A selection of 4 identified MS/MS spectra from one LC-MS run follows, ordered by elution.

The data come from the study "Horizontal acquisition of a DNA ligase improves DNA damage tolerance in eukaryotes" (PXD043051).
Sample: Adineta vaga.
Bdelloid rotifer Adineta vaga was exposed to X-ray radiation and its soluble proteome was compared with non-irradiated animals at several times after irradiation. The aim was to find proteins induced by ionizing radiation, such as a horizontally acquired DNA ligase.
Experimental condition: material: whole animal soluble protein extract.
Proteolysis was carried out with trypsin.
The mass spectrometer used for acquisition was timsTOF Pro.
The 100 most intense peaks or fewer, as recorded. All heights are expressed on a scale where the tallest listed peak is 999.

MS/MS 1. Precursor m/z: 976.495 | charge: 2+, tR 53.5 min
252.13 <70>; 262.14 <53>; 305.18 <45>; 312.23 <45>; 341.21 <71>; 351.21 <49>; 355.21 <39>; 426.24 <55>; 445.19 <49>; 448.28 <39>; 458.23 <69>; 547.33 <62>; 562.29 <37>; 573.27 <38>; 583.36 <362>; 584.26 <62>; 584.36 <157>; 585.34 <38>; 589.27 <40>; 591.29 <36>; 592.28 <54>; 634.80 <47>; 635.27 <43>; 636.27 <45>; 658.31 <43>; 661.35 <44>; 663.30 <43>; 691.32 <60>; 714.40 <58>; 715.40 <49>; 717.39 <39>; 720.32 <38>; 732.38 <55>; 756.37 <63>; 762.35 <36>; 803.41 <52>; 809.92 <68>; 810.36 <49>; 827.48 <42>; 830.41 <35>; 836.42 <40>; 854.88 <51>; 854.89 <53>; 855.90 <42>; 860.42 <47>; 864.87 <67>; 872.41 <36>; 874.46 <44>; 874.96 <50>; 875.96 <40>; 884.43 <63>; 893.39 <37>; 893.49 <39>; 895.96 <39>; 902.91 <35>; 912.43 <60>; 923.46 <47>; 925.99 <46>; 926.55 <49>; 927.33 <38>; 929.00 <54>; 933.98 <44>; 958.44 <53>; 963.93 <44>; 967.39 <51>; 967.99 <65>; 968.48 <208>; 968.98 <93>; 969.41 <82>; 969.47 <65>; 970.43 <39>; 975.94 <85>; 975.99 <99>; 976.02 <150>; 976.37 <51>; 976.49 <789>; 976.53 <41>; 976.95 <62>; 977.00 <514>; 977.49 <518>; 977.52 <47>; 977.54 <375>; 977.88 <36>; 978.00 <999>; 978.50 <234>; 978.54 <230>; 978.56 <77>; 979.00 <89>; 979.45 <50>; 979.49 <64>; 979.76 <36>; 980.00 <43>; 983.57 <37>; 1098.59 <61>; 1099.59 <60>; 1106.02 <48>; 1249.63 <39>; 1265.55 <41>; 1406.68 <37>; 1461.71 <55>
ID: WFQQTYDGVIMPGGKPK - 0.99
Calculated mass: 1950.9662 Da
Assigned peaks: y6 = 583.36, y7 +M = 714.40, y8 +I = 827.48, y9 +V = 926.55, y10 +G = 983.57, y11 +D = 1098.59, y15^2+ = 809.92, b5 = 691.32, b7 +YD = 969.41, b3-NH3 = 445.19, prec-NH3^2+ = 967.99, prec^2+ = 976.49, y6 M+1 = 584.36, prec^2+ M+1 = 977.00, y11 M+1 = 1099.59

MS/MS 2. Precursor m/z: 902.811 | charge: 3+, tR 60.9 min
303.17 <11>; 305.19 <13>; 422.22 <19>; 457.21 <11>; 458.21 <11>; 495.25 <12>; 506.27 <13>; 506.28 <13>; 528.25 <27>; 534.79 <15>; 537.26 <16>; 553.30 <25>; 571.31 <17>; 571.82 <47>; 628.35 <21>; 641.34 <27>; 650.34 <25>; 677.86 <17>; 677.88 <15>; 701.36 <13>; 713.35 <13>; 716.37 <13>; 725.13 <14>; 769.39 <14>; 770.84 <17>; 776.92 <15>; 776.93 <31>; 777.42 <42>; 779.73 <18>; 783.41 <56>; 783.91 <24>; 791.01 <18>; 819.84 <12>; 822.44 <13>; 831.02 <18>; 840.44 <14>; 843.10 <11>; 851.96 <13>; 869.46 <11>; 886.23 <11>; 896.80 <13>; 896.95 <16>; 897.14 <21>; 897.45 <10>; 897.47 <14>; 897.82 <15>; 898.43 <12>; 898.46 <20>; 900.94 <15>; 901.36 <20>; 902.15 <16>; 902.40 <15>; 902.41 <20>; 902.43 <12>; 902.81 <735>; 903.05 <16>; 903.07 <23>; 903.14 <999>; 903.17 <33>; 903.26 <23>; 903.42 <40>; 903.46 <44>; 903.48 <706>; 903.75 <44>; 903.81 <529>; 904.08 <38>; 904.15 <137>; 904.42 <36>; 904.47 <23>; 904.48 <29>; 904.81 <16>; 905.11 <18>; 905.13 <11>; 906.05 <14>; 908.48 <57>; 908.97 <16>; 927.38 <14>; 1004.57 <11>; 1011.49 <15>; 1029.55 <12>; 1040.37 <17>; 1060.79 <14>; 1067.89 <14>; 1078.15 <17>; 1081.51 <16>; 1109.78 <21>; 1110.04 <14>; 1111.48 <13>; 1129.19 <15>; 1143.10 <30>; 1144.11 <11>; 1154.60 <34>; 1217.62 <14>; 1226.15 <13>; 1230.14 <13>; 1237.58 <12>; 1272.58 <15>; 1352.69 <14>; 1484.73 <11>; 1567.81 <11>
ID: RGQDAIQQLGSPTNVHLLQLDTSSK - 0.99
Calculated mass: 2705.4097 Da
Assigned peaks: y4 = 422.22, y5 +D = 537.26, y6 +L = 650.34, y9 +LLQ = 1004.57, y10^2+ +H = 571.31, y12^2+ +NV = 677.88, y14^2+ +PT = 776.92, b4 = 457.21, b5 +A = 528.25, b6 +I = 641.34, b7 +Q = 769.39, b8 +Q = 897.47, b11 +LGS = 1154.60, b13 +PT = 1352.69, b15^2+ +NV = 783.41, b17^2+ +HL = 908.48, b21^2+ = 1143.10, y3-H2O = 303.17, y16-NH3^2+ = 840.44, a8 = 869.46, prec-H2O^3+ = 896.80, prec-NH3^3+ = 897.14, prec^3+ = 902.81, b15^2+ M+1 = 783.91, prec^3+ M+1 = 903.14

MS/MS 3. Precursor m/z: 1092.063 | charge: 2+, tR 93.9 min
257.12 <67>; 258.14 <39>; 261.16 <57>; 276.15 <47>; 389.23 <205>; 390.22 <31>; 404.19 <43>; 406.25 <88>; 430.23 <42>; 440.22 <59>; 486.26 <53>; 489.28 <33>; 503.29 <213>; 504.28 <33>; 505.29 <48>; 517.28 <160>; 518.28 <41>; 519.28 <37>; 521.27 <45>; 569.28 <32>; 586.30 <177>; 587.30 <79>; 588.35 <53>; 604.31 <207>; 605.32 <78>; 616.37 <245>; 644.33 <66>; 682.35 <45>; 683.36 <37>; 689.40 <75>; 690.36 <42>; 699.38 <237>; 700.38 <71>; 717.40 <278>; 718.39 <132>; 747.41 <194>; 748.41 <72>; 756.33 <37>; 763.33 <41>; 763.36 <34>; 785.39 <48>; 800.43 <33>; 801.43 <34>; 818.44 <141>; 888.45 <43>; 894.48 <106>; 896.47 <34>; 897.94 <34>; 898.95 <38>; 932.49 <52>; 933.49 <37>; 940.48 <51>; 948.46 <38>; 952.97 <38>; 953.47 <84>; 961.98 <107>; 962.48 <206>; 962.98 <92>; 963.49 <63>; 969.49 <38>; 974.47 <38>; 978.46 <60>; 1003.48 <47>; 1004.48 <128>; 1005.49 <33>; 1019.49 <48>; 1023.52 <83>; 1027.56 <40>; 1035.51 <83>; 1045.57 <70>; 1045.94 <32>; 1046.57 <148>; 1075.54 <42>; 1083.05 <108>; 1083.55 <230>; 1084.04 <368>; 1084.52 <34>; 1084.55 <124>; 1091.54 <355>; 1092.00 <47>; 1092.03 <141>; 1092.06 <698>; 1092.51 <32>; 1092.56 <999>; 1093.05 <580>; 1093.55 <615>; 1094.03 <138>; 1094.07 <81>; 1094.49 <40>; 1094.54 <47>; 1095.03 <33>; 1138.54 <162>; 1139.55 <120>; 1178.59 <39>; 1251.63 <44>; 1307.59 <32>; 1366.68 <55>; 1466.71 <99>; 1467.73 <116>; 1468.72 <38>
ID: LFQQSITNLDEFMLNIEK - 0.99
Calculated mass: 2182.0980 Da
Assigned peaks: y2 +EK = 276.15, y4 +NI = 503.29, y5 +L = 616.37, y6 +M = 747.41, y7 +F = 894.48, y8 +E = 1023.52, y9 +D = 1138.54, y10 +L = 1251.63, y12 +TN = 1466.71, y15^2+ +QSI = 897.94, y16^2+ +Q = 961.98, y17^2+ +F = 1035.51, b2 +LF = 261.16, b3 +Q = 389.23, b4 +Q = 517.28, b5 +S = 604.31, b6 +I = 717.40, b7 +T = 818.44, b8 +N = 932.49, b9 +L = 1045.57, y2-H2O = 258.14, y4-NH3 = 486.26, y16-H2O^2+ = 952.97, y16-NH3^2+ = 953.47, b5-H2O = 586.30, b6-H2O = 699.38, b6-NH3 = 700.38, b7-H2O = 800.43, b7-NH3 = 801.43, b9-H2O = 1027.56, a4 = 489.28, a6 = 689.40, prec-H2O^2+ = 1083.05, prec-NH3^2+ = 1083.55, prec^2+ = 1092.06, int. QQ = 257.12, int. FQQ = 404.19, int. QSIT = 430.23, y4 M+1 = 504.28, b4 M+1 = 518.28, b5-H2O M+1 = 587.30, b5 M+1 = 605.32, b6 M+1 = 718.39, y6 M+1 = 748.41, b8 M+1 = 933.49, y16^2+ M+1 = 962.48, y16^2+ M+2 = 962.98, y16^2+ M+3 = 963.49, prec-NH3^2+ M+1 = 1084.04, prec-NH3^2+ M+2 = 1084.55, prec^2+ M+1 = 1092.56, prec^2+ M+2 = 1093.05, prec^2+ M+3 = 1093.55, y9 M+1 = 1139.55

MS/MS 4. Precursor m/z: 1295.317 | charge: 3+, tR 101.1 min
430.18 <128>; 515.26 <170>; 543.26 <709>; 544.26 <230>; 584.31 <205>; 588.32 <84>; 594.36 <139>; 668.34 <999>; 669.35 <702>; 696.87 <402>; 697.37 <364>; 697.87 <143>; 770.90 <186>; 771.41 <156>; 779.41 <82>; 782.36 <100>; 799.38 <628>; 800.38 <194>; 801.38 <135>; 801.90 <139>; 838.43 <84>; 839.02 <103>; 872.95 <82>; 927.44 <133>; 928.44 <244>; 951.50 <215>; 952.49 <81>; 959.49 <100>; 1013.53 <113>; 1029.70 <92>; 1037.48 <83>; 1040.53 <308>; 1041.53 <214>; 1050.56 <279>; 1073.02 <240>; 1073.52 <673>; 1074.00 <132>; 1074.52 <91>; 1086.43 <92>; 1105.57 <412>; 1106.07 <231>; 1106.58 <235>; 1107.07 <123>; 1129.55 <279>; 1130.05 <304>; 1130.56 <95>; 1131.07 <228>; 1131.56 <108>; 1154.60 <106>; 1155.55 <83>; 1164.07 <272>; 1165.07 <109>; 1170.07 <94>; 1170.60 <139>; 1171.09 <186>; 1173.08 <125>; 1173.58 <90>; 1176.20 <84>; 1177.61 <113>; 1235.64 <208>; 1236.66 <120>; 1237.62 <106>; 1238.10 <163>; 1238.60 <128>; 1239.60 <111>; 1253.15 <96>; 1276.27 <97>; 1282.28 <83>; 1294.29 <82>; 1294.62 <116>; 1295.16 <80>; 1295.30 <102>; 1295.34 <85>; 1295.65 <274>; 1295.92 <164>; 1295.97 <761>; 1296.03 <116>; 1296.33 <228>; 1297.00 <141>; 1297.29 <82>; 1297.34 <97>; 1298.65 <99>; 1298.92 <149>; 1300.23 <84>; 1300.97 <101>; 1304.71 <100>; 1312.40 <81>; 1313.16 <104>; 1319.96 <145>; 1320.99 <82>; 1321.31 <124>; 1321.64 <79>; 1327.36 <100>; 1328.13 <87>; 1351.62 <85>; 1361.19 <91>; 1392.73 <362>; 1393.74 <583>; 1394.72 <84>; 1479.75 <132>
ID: AWGDLPPTIVNAFYEPSTNAISFPAAILQMPYFNK - 0.90
Calculated mass: 3882.9331 Da
Assigned peaks: y5 = 668.34, y6 +M = 799.38, y7 +Q = 927.44, y8 +L = 1040.53, y12 = 1392.73, y12^2+ = 696.87, y18^2+ = 1013.53, y20^2+ +PS = 1105.57, y21^2+ +E = 1170.07, b4 = 430.18, b5 +L = 543.26, b9 = 951.50, b10 +V = 1050.56, b12 +NA = 1235.64, y6-NH3 = 782.36, a5 = 515.26, int. PSTNAI = 584.31, int. PAAILQ = 594.36, b5 M+1 = 544.26, y5 M+1 = 669.35, y12^2+ M+1 = 697.37, y12^2+ M+2 = 697.87, y6 M+1 = 800.38, y6 M+2 = 801.38, b9 M+1 = 952.49, y20^2+ M+1 = 1106.07, y20^2+ M+2 = 1106.58, y12 M+1 = 1393.74